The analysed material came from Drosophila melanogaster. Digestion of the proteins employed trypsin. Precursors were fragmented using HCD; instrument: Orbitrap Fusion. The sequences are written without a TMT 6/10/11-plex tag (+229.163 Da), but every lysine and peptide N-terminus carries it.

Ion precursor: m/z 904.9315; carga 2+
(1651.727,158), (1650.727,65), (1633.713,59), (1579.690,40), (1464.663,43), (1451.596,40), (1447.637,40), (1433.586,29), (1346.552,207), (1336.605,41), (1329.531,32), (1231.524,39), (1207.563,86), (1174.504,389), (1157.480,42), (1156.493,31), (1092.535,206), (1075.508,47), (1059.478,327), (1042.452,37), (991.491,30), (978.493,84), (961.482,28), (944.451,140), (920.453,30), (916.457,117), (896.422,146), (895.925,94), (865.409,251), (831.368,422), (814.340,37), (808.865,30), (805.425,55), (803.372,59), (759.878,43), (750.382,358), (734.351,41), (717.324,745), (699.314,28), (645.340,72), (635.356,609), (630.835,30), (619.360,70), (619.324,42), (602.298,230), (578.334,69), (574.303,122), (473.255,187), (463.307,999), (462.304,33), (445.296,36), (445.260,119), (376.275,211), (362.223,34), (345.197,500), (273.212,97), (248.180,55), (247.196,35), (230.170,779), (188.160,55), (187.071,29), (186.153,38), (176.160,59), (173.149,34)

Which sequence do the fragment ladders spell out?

Precursor at m/z 904.9315 and 2+, hence neutral mass 1807.848 Da.

Stepping through the y ions from the C-terminus, beginning from water plus a proton (19.018):
y1 376.275: +357.257 = K(+229.16)
y2 463.307: +87.032 = S
y3 578.334: +115.027 = D
y4 635.356: +57.022 = G
y5 750.382: +115.026 = D
y6 865.409: +115.027 = D
y7 978.493: +113.084 = L/I
y8 1092.535: +114.042 = N
y9 1207.563: +115.028 = D
y10 1336.605: +129.042 = E
y11 1464.663: +128.058 = Q
End of the y ladder to MH+: 344.19 = D with the terminal +229.16

Starting from a proton (1.007), the b series reads from the N-terminus:
b1 345.197: +344.190 = D with the terminal +229.16
b2 473.255: +128.058 = Q
b3 602.298: +129.043 = E
b4 717.324: +115.026 = D
b5 831.368: +114.044 = N
b6 944.451: +113.083 = L/I
b7 1059.478: +115.027 = D
b8 1174.504: +115.026 = D
b9 1231.524: +57.020 = G
b10 1346.552: +115.028 = D
b11 1433.586: +87.034 = S
From the last b ion to the whole peptide (MH+ - H2O): 357.26 = K(+229.16)

DQEDNIDDGDSK, calculated mass 1807.848 Da, is the peptide that was matched. The mass differences alone cannot distinguish L from I.

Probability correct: 0.99
Peak labels:
230.170  intact tag
345.197  b1
376.275  y1
445.260  a2
445.296  y2-H2O
463.307  y2
473.255  b2
574.303  a3
578.334  y3
602.298  b3
635.356  y4
699.314  b4-H2O
717.324  b4
750.382  y5
803.372  a5
814.340  b5-NH3
831.368  b5
865.409  y6
895.925  prec-H2O++
896.422  prec-NH3++
916.457  a6
944.451  b6
978.493  y7
1042.452  b7-NH3
1059.478  b7
1075.508  y8-NH3
1092.535  y8
1156.493  b8-H2O
1157.480  b8-NH3
1174.504  b8
1207.563  y9
1231.524  b9
1329.531  b10-NH3
1336.605  y10
1346.552  b10
1433.586  b11
1447.637  y11-NH3
1464.663  y11